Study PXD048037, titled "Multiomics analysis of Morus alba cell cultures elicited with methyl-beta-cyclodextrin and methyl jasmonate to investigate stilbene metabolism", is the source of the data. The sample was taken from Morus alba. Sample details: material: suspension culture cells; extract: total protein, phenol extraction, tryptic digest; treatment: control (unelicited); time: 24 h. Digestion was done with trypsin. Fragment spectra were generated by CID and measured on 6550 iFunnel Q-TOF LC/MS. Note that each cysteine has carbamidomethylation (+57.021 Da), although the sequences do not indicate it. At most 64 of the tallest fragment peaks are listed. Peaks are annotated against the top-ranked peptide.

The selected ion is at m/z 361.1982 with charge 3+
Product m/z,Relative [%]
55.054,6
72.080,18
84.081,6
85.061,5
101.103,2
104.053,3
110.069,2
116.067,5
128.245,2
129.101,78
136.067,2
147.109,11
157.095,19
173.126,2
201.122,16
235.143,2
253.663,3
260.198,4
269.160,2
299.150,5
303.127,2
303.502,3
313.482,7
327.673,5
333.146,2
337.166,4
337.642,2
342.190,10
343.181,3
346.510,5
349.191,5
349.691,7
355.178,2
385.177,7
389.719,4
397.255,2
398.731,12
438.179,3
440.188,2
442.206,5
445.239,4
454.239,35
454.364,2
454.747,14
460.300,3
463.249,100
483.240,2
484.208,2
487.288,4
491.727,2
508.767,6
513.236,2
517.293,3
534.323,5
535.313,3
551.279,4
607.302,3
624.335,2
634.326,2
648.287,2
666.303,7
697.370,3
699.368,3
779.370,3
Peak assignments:
mz,ion
260.20,y2
397.26,y3
534.32,y4
697.37,y5
349.19,y5^2+
398.73,y6^2+
463.25,y7^2+
342.19,y8^3+
157.10,b2
517.29,y4-17
454.24,y7-18^2+
129.10,a2
72.08,immonium V
84.08,immonium K-17
110.07,immonium H
Best match: GVEVYHHLK (0.99)
Theoretical neutral mass: 1080.5716 Da; Precursor error: +1.1 ppm; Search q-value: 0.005; Observed mass: 1080.573 Da; Residues whose order the peaks leave open: L8-K9